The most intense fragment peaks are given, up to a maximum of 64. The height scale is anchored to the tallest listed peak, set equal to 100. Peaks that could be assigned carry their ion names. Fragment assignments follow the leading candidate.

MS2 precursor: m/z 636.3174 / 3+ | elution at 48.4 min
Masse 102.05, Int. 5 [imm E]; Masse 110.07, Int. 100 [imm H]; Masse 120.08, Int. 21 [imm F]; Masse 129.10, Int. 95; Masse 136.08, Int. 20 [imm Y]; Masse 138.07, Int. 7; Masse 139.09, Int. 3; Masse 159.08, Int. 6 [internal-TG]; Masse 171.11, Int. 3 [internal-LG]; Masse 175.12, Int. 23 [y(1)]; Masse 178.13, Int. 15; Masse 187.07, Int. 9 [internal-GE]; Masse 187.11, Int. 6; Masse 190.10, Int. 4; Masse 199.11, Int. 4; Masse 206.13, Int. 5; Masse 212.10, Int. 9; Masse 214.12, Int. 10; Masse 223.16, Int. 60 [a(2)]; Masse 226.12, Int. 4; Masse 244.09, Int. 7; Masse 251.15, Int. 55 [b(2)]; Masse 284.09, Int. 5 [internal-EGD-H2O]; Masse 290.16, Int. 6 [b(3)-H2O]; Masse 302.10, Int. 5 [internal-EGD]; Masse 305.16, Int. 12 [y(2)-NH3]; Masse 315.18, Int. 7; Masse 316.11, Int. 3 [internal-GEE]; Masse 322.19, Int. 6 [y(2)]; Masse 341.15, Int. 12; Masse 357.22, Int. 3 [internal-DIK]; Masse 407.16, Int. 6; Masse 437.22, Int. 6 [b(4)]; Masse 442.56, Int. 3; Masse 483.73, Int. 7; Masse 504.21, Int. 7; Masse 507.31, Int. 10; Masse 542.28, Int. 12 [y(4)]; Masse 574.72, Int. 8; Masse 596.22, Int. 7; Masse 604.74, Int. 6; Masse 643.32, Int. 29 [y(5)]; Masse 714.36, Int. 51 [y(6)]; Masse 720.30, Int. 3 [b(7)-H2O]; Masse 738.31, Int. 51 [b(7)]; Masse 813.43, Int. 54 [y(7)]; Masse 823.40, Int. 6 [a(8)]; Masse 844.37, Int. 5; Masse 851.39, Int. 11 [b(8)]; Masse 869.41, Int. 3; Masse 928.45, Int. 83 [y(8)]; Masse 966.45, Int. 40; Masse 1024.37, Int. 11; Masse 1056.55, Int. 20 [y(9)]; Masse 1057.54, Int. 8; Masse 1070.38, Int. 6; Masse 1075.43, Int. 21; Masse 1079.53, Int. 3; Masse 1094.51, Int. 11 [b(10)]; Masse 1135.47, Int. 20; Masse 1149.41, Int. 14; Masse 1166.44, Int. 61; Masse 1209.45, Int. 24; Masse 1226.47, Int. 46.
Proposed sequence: HLGEEGDIKDVATGYFR [secure, 99%]
Mods: none | Molecular formula: C84H127N23O28 | Calculated monoisotopic mass: 1905.9221 Da | Error: +4.3 ppm | Matched intensity: 57% | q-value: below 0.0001 | Protein: Large ribosomal subunit protein bL9 (rplI, A0A0B7GV99) | Location: 11-27 | Measured neutral mass: 1905.930 Da

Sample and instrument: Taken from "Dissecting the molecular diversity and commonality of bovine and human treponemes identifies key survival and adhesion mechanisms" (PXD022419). The sample: material: cell pellet. The protease used was trypsin. Measured on Q Exactive.